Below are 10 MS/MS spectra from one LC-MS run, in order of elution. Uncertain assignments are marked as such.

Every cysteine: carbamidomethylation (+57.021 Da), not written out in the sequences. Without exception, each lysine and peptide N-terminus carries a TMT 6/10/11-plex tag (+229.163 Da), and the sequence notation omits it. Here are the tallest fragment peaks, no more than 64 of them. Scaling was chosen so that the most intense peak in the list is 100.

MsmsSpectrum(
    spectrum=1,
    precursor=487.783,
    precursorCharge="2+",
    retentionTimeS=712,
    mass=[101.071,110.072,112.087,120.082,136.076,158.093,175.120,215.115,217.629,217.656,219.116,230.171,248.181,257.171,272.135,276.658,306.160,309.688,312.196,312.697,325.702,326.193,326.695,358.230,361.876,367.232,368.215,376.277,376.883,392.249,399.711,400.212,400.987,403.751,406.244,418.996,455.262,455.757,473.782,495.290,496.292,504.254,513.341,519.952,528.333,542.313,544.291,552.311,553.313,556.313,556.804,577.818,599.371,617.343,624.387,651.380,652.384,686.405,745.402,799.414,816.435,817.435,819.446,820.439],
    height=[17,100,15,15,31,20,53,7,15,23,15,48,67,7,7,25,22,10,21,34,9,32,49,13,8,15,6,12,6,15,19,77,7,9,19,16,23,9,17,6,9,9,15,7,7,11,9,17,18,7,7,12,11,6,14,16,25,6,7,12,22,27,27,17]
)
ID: GALGASGGR
Reliability: strong, 90%
Mods: only the fixed ones
Monoisotopic mass: 973.5508 Da
Matched intensity: 16%
From protein: Potassium voltage-gated channel subfamily B member 1 (Kcnb1, P15387)
Position in protein: 628-636
Peak labels:
- y1, 175.120
- intact tag, 230.171
- y1-17, 158.093
- imm(R-17), 112.087
- b2, 358.230
- b5, 599.371
- y6, 504.254
- y3-17, 272.135
- y2-17, 215.115
- b4, 528.333
- b6, 686.405
- y7, 617.343

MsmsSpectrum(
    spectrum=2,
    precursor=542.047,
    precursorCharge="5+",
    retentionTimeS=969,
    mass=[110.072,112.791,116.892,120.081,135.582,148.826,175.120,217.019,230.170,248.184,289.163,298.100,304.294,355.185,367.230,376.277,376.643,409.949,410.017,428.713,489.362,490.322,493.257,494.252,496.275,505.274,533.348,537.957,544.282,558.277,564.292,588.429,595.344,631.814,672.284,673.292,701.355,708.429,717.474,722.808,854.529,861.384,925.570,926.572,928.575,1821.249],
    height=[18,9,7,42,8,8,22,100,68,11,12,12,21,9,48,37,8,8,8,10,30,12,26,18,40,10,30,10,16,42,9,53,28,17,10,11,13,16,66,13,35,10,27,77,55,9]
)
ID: ARGPTCNEFTGQCHCHAGFGGR
Reliability: strong, 90%
Mods: only the fixed ones
Monoisotopic mass: 2705.1961 Da
Matched intensity: 26%
From protein: Laminin subunit beta-2 (Lamb2, P15800)
Position in protein: 1105-1126
Peak labels:
- intact tag, 230.170
- b8^2, 558.277
- imm(F), 120.081
- y5, 493.257
- y1, 175.120
- imm(H), 110.072
- b9^2, 631.814
- y7, 701.355
- y13^2, 722.808
- y3, 289.163
- y12^2, 672.284
- y8, 861.384
- y6, 564.292

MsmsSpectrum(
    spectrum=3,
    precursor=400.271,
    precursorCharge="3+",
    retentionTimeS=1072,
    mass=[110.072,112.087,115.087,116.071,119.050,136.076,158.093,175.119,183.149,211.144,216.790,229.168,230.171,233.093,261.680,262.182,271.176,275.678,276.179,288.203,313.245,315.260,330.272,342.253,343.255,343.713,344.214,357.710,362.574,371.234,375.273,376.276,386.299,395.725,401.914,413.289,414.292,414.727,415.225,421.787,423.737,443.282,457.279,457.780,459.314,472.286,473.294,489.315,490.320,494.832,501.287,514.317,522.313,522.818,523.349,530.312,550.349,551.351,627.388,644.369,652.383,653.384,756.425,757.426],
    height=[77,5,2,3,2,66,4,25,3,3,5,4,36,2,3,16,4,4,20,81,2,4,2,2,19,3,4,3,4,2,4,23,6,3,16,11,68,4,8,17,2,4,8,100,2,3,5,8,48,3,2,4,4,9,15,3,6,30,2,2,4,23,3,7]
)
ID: NIGPLVK
Reliability: very weak, 35%
Could also be: NVAVIPK [very weak, 10%]; something else [weak, 55%]
Peak labels, taking the likeliest candidate:
- intact tag, 230.171
- y1, 376.276
- b3, 514.317
- b1, 344.214

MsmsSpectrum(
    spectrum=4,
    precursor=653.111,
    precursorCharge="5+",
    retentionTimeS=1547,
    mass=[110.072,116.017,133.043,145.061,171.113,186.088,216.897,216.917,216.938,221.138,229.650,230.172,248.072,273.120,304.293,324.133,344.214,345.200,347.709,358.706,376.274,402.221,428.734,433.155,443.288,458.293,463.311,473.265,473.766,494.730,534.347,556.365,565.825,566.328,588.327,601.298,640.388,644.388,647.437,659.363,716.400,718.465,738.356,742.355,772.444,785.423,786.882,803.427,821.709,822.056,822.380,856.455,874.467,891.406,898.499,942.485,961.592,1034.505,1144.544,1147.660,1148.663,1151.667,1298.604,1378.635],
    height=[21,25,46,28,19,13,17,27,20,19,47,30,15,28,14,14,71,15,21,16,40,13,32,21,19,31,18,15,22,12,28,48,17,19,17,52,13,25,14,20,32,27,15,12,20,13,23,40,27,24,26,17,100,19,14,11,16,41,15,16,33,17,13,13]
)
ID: NPCPTPPYHHQMPPPHSDTVEFYQR
Reliability: strong, 90%
Mods: only the fixed ones
Monoisotopic mass: 3260.5123 Da
Matched intensity: 22%
Peak labels:
- b1, 344.214
- b3, 601.298
- imm(C(cam)), 133.043
- intact tag, 230.172
- y20^3, 821.709
- y13^2, 786.882
- imm(H), 110.072
- y12^2, 738.356
- y9, 1144.544
- y11, 1378.635
- y5, 742.355
- y7, 942.485

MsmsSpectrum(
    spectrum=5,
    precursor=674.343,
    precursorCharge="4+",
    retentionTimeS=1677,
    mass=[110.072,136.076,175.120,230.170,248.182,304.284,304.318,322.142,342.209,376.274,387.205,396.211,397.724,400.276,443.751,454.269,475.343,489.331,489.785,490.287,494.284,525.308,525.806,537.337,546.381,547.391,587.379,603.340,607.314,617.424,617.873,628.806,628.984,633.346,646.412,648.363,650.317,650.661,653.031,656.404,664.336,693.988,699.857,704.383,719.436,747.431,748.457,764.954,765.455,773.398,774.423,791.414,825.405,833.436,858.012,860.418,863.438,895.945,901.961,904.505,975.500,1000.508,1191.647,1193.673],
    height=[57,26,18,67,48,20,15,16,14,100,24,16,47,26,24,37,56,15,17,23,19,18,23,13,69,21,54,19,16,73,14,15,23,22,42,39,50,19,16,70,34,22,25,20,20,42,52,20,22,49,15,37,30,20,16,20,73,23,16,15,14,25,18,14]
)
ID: TQSSASLAASYAAQQHPQAAASYR
Reliability: strong, 90%
Mods: only the fixed ones
Monoisotopic mass: 2693.3360 Da
Matched intensity: 28%
Peak labels:
- y8, 863.438
- intact tag, 230.170
- imm(H), 110.072
- b6-18, 773.398
- b6, 791.414
- y12^2, 664.336
- imm(Y), 136.076
- y9, 1000.508
- y13^2, 699.857
- y17^2, 895.945
- b4, 633.346
- y16^2, 860.418
- b5, 704.383
- y1, 175.120
- int ASY, 322.142
- y11^2, 628.806
- b7, 904.505

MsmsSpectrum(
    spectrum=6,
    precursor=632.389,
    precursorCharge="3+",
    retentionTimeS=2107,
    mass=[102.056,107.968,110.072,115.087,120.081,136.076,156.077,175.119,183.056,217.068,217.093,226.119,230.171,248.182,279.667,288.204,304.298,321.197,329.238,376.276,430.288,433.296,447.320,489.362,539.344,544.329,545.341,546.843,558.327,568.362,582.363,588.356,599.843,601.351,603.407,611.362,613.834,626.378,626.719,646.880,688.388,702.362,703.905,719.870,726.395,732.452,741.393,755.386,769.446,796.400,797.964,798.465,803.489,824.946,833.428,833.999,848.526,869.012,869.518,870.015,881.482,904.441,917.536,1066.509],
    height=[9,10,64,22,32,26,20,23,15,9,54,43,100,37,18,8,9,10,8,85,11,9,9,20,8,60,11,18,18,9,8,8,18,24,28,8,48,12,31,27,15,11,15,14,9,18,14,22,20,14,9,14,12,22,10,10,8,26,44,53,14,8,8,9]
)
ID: APRPTIINAENLK
Reliability: very strong, 99%
Mods: only the fixed ones
Monoisotopic mass: 1894.1406 Da
Matched intensity: 29%
From protein: Proline-rich coiled-coil 2B (Prrc2b, D3ZZ51)
Position in protein: 346-358
Peak labels:
- intact tag, 230.171
- y1, 376.276
- precursor-17^3, 626.719
- y3, 603.407
- b10^2, 646.880
- y2, 489.362
- y4, 732.452
- b8^2, 546.843
- b11^2, 703.905
- y5, 803.489
- precursor-18^3, 626.378
- imm(E), 102.056
- b6-17, 848.526
- b9^2, 582.363
- y6, 917.536

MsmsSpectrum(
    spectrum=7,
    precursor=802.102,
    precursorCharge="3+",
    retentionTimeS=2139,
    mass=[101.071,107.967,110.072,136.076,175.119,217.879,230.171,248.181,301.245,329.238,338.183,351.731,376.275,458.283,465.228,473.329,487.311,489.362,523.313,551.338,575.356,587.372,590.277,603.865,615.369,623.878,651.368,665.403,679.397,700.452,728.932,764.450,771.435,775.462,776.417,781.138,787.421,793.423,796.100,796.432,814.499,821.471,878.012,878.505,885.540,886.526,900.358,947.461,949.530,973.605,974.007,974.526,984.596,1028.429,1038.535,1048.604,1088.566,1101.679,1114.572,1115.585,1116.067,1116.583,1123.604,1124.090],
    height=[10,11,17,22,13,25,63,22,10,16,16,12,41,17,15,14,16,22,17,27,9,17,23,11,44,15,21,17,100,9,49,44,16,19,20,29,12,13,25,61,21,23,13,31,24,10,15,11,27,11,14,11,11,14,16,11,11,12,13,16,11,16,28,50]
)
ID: VEGFNYAGMGNSTNKK
Reliability: strong, 90%
Mods: only the fixed ones
Monoisotopic mass: 2403.2825 Da
Matched intensity: 25%
From protein: ATP-dependent RNA helicase A (Dhx9, A0A8I6ABZ7)
Position in protein: 40-55
Peak labels:
- intact tag, 230.171
- precursor-17^3, 796.432
- y1, 376.275
- precursor-18^3, 796.100
- imm(Y), 136.076
- b5, 776.417
- b2, 458.283
- b1, 329.238
- y15^2, 1038.535
- a3, 487.311
- y14^2, 974.007
- y7^2, 603.865
- a1, 301.245
- y6^2, 575.356

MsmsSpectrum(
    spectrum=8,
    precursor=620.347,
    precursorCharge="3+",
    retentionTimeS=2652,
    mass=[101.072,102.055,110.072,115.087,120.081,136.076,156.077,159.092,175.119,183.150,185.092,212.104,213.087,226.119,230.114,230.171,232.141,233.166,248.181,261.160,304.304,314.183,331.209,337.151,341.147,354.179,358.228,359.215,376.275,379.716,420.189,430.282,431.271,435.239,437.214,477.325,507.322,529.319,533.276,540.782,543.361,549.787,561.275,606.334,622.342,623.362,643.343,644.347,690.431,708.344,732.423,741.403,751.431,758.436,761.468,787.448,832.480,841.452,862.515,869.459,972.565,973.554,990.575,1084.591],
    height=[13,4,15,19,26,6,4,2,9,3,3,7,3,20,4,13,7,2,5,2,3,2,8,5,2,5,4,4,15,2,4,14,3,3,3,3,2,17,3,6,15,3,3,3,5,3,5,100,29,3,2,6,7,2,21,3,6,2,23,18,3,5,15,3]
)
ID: EAVDPQQTAFIVVGR
Reliability: very strong, 99%
Mods: only the fixed ones
Monoisotopic mass: 1858.0152 Da
Matched intensity: 71%
From protein: Phosphoacetylglucosamine mutase (Pgm3, A6I1U8)
Position in protein: 113-127
Peak labels:
- b4, 644.347
- y6, 690.431
- imm(F), 120.081
- y8, 862.515
- y7, 761.468
- int PQ, 226.119
- b6, 869.459
- b3, 529.319
- y9, 990.575
- y5, 543.361
- y4, 430.282
- intact tag, 230.171
- imm(Q), 101.072
- y1, 175.119
- y3, 331.209
- y2, 232.141
- int QT-18, 212.104
- b5, 741.403
- int PQQ, 354.179
- y9-17, 973.554
- int QT, 230.114
- b1, 359.215
- imm(E), 102.055
- int DP, 213.087
- y9-18, 972.565
- int DP-28, 185.092
- int DPQ, 341.147
- int FI, 261.160
- int FI-28, 233.166
- y3-17, 314.183

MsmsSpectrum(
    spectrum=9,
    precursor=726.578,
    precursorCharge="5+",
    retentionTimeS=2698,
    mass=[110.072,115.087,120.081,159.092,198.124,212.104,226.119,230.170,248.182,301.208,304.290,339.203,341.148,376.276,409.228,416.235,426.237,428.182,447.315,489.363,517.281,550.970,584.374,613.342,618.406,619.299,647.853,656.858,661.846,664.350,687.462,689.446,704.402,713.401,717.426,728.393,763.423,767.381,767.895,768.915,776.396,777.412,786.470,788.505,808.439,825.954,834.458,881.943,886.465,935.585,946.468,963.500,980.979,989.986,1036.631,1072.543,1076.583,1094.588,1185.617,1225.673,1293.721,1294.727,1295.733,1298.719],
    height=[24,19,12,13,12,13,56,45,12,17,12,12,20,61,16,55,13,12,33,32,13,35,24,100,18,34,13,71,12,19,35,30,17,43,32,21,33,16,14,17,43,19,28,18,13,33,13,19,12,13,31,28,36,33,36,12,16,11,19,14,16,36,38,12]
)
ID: EMEPLGWIHTQPNESPQLSPQDVTTHAK
Reliability: very strong, 99%
Mods: only the fixed ones
Monoisotopic mass: 3627.8397 Da
Matched intensity: 62%
From protein: Pre-mRNA-processing-splicing factor 8 (Prpf8, G3V6H2)
Position in protein: 2171-2198
Peak labels:
- y9^2, 613.342
- y10^2, 656.858
- y1, 376.276
- int QP, 226.119
- intact tag, 230.170
- b11^2, 776.396
- y11^2, 713.401
- b15-18^2, 980.979
- y13^3, 550.970
- b3, 619.299
- y2, 447.315
- b15^2, 989.986
- y13^2, 825.954
- b14^2, 946.468
- y5, 786.470
- imm(H), 110.072
- y3, 584.374
- int PNE, 341.148
- b13^2, 881.943
- b8, 1185.617
- y12-17^2, 768.915
- y11-18^2, 704.402
- y9^3, 409.228
- b11-18^2, 767.381
- b11-17^2, 767.895
- y9, 1225.673
- int SPQL, 426.237
- imm(W), 159.092
- y10-18^2, 647.853
- int PN, 212.104
- int QP-28, 198.124
- b6, 886.465
- b9^2, 661.846
- int PQL, 339.203
- int PNES, 428.182
- b7, 1072.543

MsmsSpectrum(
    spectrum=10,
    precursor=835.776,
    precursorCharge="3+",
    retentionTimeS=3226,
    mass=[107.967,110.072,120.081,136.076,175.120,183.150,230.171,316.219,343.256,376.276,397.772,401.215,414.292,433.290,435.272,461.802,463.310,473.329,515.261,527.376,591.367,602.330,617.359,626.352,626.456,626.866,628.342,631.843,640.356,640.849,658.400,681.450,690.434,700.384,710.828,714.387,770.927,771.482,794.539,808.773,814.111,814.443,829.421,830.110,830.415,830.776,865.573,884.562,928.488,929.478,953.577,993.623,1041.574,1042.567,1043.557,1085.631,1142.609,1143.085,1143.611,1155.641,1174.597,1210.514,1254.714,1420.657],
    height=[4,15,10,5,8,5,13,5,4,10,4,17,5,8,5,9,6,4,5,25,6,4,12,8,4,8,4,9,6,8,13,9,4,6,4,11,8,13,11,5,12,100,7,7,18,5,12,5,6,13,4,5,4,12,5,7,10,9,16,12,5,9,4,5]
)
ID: ISLDLLSNPLCEQDQDFLR
Reliability: strong, 90%
Mods: only the fixed ones
Monoisotopic mass: 2504.2784 Da
Matched intensity: 16%
From protein: Bridging integrator 3 (Bin3, Q68FW8)
Position in protein: 62-80
Peak labels:
- b4, 658.400
- b5, 771.482
- intact tag, 230.171
- imm(F), 120.081
- y9, 1210.514
- y1, 175.120
- b8, 1085.631
- y11, 1420.657
- b6, 884.562
- y3, 435.272
- y11^2, 710.828
- b7-18, 953.577
- b1, 343.256

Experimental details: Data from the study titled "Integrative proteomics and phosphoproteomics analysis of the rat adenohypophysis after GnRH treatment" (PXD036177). Derived from Rattus norvegicus. Digested with trypsin. MS instrument: Q Exactive HF | fragmentation: HCD.